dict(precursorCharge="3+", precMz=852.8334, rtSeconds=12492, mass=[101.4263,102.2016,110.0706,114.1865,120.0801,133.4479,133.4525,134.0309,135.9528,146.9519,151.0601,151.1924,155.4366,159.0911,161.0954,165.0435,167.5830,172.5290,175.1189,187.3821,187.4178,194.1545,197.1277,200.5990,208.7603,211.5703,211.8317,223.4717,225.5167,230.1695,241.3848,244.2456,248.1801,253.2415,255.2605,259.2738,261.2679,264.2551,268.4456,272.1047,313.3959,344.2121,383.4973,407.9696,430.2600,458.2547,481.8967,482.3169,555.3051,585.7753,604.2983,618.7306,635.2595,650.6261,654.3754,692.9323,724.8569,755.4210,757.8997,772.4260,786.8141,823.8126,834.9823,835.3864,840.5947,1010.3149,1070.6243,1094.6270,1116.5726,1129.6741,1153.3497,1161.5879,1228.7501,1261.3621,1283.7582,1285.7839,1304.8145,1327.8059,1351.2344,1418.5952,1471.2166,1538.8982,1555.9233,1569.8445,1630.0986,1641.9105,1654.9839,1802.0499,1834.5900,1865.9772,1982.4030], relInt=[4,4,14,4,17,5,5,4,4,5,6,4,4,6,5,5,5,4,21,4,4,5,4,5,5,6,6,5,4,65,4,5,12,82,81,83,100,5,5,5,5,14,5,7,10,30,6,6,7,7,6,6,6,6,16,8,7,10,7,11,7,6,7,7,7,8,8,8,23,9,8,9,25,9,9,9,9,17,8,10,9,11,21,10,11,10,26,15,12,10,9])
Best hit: (+229.16)-NNPVTFVDIVVK(+229.16)LQNIER - firm, 99%
Formula: C110[13C]8H196N28[15N]2O32
Share of listed intensity explained: 31%
Bonds covered: 14 of 17
Order not shown by the fragments: L13-N15, I16-E17
Peak assignments: immonium F at 120.0801, y1 at 175.1189, whole tag at 230.1695, b1 at 344.2121, a2 at 430.2600, b2 at 458.2547, b3 at 555.3051, b4 at 654.3754, b5 at 755.4210, y6 at 772.4260, b15 2+ at 1070.6243, b8 at 1116.5726, y7 at 1129.6741, y8 at 1228.7501, y9 at 1327.8059, y11-NH3 at 1538.8982, y11 at 1555.9233, y12 at 1654.9839, y13 at 1802.0499

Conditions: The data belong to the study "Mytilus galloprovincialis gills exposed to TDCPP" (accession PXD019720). Organism of origin: Mytilus galloprovincialis. Sample details: run type: fraction series; material: gills; mixed conditions: control, solvent control (acetone) and TDCPP 10 µg/L at 7 and 28 days; extract: high pH reversed-phase peptide fraction; fraction: fraction 8. Protein cleavage by trypsin. MS used: LTQ Orbitrap Elite.